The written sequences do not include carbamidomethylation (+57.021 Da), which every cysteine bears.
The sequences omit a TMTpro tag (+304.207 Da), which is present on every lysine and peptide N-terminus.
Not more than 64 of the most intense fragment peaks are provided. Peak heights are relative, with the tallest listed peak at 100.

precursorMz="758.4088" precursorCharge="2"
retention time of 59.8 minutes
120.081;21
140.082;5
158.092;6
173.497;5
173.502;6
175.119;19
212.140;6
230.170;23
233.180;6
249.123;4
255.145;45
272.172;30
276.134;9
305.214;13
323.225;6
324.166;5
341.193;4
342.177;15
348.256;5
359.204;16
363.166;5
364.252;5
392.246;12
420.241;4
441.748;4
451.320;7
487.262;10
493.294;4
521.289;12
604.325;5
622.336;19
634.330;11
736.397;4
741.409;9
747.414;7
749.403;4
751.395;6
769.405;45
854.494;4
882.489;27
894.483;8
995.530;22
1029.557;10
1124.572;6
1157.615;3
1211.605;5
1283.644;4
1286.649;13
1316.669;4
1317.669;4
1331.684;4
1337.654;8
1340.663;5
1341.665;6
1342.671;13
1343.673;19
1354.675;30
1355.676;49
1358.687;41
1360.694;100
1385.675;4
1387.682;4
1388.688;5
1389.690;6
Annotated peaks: y1 +R at 175.119 | y2 +P at 272.172 | y3 +S at 359.204 | y4 +Q at 487.262 | y5 +F at 634.330 | y6 +I at 747.414 | y7 +F at 894.483 | y8 +T at 995.530 | y9 +E at 1124.572 | b1 +S at 392.246 | b2 +E at 521.289 | b3 +T at 622.336 | b4 +F at 769.405 | b5 +I at 882.489 | b6 +F at 1029.557 | b7 +Q at 1157.615 | y1-NH3 at 158.092 | y2-NH3 at 255.145 | y3-H2O at 341.193 | y3-NH3 at 342.177 | b3-H2O at 604.325 | b4-H2O at 751.395 | a1 at 364.252 | a2 at 493.294 | a4 at 741.409 | a5 at 854.494 | p-H2O++ at 749.403 | internal TF at 249.123 | internal FQ at 276.134 | internal FQS at 363.166 | Imm-F at 120.081 | tag ion at 305.214
Assignment: SETFIFQSPR (0.99)
Mods: only the fixed ones; Elemental formula: C63[13C]7H107N15[15N]2O20; Monoisotopic mass: 1514.8054 Da; Error: -1.5 ppm; Matched intensity: 50%; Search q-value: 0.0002; Protein match: AP complex subunit sigma (Ap3s1, B2RZ62); Location: 150-159; Species: Rattus norvegicus; Measured neutral mass: 1514.803 Da

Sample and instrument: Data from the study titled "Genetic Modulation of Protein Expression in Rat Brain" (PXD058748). The sample was prepared from Rattus norvegicus. The sample: material: whole brain. Peptides were produced with trypsin as the protease. The spectra come from Orbitrap Fusion, and fragmentation was by HCD.